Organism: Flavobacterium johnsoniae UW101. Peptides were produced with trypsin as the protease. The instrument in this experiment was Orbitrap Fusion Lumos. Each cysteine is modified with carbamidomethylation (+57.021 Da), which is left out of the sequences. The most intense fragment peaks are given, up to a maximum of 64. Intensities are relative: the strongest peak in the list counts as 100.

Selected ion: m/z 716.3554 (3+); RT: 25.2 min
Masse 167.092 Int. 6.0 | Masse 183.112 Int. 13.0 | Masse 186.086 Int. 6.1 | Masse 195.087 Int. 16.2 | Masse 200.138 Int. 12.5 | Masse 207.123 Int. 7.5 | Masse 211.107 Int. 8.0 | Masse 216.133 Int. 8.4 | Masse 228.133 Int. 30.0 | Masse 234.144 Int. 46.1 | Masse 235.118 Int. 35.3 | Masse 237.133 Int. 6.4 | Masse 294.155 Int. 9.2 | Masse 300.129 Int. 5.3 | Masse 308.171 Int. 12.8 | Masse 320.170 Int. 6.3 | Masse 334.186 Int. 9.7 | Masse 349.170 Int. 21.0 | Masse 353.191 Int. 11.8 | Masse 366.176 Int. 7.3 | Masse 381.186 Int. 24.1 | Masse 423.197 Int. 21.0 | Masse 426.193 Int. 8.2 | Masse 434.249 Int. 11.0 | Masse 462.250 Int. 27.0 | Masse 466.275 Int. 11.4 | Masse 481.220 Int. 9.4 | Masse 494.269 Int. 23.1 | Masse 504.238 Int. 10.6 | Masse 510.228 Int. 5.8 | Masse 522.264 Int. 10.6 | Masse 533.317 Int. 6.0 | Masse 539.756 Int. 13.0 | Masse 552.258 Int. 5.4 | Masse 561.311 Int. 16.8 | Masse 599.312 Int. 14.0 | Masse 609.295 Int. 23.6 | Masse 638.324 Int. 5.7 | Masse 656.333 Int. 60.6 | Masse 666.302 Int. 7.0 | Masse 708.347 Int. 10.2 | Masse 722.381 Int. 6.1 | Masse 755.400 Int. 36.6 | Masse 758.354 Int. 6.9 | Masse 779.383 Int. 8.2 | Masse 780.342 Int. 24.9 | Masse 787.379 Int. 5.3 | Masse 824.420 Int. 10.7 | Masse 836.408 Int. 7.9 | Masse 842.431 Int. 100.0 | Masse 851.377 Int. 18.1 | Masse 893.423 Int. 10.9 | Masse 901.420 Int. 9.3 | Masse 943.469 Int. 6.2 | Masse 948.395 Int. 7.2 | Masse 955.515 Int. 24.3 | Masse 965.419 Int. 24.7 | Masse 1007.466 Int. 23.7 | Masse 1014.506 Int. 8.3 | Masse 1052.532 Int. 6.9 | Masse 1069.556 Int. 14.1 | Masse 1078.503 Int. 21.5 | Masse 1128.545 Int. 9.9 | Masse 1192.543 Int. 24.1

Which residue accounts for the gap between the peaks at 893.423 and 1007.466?
A residue mass of 114.043, that of asparagine (N), matches the observed gap of 114.043.

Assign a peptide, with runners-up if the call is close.
INPHVM(ox)AGGNANISVGHIDSK 99%

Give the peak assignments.
167.092 internal GH-28; 186.086 internal NA; 195.087 internal GH; 200.138 a2; 207.123 internal PH-28; 211.107 b2-17; 216.133 y2-18; 228.133 b2; 234.144 y2; 235.118 internal PH; 237.133 internal HV; 294.155 internal VGH; 300.129 internal NAN; 308.171 internal GHI; 334.186 internal PHV; 349.170 y3; 366.176 internal HID; 381.186 b7-18^2+; 423.197 internal GHID; 481.220 internal PHVM(ox); 504.238 b10^2+; 533.317 a5; 539.756 b11^2+; 552.258 internal PHVM(ox)A; 561.311 b5; 599.312 y5; 638.324 y6-18; 656.333 y6; 708.347 b6; 755.400 y7; 779.383 b7; 824.420 y8-18; 836.408 b8; 842.431 y8; 893.423 b9; 943.469 b10-64; 955.515 y9; 1007.466 b10; 1014.506 b11-64; 1052.532 y10-17; 1069.556 y10; 1078.503 b11; 1128.545 b12-64; 1192.543 b12